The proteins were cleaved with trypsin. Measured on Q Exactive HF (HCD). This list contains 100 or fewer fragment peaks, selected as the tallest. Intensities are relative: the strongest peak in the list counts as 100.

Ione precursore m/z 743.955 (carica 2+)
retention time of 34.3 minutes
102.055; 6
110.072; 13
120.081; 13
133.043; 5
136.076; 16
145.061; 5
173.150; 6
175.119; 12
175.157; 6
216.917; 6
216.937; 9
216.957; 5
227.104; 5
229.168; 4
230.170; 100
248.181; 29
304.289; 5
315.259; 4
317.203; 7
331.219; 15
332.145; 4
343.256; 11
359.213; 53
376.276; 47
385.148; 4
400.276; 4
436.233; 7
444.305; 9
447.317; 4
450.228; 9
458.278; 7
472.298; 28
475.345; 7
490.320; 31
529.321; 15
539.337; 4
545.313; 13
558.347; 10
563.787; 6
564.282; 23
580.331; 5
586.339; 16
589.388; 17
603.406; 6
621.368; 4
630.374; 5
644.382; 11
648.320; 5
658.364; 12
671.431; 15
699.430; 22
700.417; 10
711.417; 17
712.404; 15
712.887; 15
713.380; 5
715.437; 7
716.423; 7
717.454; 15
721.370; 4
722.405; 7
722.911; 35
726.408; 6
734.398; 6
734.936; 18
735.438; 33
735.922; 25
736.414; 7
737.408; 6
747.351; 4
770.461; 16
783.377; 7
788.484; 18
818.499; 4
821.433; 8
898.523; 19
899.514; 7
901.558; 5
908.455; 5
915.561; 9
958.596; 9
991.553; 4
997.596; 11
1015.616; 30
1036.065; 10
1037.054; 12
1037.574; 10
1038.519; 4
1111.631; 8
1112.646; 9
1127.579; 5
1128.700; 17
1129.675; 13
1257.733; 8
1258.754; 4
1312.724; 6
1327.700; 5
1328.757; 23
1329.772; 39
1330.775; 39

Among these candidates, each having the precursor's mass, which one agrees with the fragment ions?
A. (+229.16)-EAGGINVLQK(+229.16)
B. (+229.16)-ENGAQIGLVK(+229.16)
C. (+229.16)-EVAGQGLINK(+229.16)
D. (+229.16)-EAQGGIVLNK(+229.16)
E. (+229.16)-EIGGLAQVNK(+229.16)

Answer: E ((+229.16)-EIGGLAQVNK(+229.16)). Matches among the b and y ions: 4 for A, 5 for B, 12 for C, 7 for D and 18 for E.

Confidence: 99%
Fragment matches:
m/z 102.055: Imm-E
m/z 230.170: tag ion
m/z 331.219: a1
m/z 359.213: b1
m/z 376.276: y1
m/z 444.305: a2
m/z 472.298: b2
m/z 490.320: y2
m/z 529.321: b3
m/z 558.347: a4
m/z 586.339: b4
m/z 589.388: y3
m/z 671.431: a5
m/z 699.430: b5
m/z 700.417: y4-NH3
m/z 717.454: y4
m/z 735.438: p-NH3^2
m/z 770.461: b6
m/z 788.484: y5
m/z 898.523: b7
m/z 901.558: y6
m/z 958.596: y7
m/z 997.596: b8
m/z 1015.616: y8
m/z 1111.631: b9
m/z 1128.700: y9